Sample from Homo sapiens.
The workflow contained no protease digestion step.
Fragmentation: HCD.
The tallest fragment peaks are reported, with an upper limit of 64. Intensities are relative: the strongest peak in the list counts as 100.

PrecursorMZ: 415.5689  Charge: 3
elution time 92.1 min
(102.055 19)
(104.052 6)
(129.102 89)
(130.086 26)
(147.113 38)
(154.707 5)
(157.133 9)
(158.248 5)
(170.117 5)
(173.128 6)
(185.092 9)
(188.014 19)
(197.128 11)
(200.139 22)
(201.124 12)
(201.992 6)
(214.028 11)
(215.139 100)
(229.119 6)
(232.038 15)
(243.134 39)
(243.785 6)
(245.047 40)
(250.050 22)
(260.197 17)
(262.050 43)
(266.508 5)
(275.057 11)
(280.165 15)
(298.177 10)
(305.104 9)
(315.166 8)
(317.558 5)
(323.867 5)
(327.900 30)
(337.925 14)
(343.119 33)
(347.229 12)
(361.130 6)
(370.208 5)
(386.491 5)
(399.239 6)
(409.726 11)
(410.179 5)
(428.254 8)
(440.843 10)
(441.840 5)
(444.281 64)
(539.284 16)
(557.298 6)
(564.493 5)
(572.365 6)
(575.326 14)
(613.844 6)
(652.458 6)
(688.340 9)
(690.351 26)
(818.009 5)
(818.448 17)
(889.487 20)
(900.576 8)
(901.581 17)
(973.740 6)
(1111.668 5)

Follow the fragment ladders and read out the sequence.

Precursor: m/z 415.5689; charge: 3+; neutral mass: 1243.685 Da.

y series, C-terminal residue first, counted from water plus a proton (19.018):
y1 147.113: +128.095 = K
y2 260.197: +113.084 = L/I
y3 347.229: +87.032 = S
y4 444.281: +97.052 = P
y5 575.326: +131.045 = M
y6 690.351: +115.025 = D
y7 818.448: +128.097 = K
y8 889.487: +71.039 = A
Gap between the last y ion and the whole peptide (MH+): 355.21 = residues not identified by this step

Putting the steps together: <gap 355.21>AKDMPSLK. This is not a full sequence. L = Leu or Ile.

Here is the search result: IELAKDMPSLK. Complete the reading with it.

355.21: IEL, 355.211 by calculation
Its calculated mass is 1243.685 Da, and the precursor gives 1243.685.

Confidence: 0.99
Peak assignments:
ion	m/z
y1	147.113
y2	260.197
y3	347.229
y4	444.281
y5	575.326
y6	690.351
y7	818.448
y7(2+)	409.726
y8	889.487
b2	243.134
y1-H2O	129.102
y1-NH3	130.086
y10-H2O(2+)	557.298
a2	215.139
internal PSL-H2O	280.165
internal PSL	298.177
internal AKD	315.166
internal LAKD	428.254
immonium E	102.055
immonium M	104.052